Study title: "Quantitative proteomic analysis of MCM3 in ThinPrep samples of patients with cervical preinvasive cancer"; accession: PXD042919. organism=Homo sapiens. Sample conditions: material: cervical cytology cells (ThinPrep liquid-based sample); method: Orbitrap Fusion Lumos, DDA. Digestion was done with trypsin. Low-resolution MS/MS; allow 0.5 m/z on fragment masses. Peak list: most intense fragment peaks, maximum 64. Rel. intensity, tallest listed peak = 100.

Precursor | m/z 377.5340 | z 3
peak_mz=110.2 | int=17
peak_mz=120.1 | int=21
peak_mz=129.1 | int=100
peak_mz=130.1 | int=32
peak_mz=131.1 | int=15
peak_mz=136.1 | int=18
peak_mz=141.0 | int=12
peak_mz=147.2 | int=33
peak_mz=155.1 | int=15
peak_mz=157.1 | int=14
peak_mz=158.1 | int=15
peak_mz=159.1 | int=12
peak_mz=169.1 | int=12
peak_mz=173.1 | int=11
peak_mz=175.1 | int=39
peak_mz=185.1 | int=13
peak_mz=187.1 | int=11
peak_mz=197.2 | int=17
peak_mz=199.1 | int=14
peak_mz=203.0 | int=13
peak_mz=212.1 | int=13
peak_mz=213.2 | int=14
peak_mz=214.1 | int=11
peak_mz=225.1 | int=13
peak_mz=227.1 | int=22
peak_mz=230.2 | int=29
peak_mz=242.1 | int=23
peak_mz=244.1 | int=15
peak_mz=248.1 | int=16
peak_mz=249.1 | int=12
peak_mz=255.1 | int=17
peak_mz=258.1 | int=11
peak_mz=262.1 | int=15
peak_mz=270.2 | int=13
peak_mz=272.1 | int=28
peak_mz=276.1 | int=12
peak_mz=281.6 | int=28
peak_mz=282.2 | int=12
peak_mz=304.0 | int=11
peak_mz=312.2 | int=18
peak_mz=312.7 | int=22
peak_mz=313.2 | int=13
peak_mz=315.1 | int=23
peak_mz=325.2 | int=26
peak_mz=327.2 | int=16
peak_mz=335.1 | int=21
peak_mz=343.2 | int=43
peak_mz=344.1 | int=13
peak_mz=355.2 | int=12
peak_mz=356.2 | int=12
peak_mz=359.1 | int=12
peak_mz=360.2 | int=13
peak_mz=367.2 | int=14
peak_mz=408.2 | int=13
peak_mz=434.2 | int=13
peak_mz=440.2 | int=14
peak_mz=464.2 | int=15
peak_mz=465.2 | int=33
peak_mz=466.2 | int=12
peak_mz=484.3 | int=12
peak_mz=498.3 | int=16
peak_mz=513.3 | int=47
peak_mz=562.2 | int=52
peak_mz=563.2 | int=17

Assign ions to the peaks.
147.2	y(1)
248.1	y(2)
262.1	b(3)
129.1	y(1)-H2O
312.2	y(5)^2+ or b(6)^2+
120.1	imm F

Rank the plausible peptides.
GFGFVDFLTK
ID confidence: very strong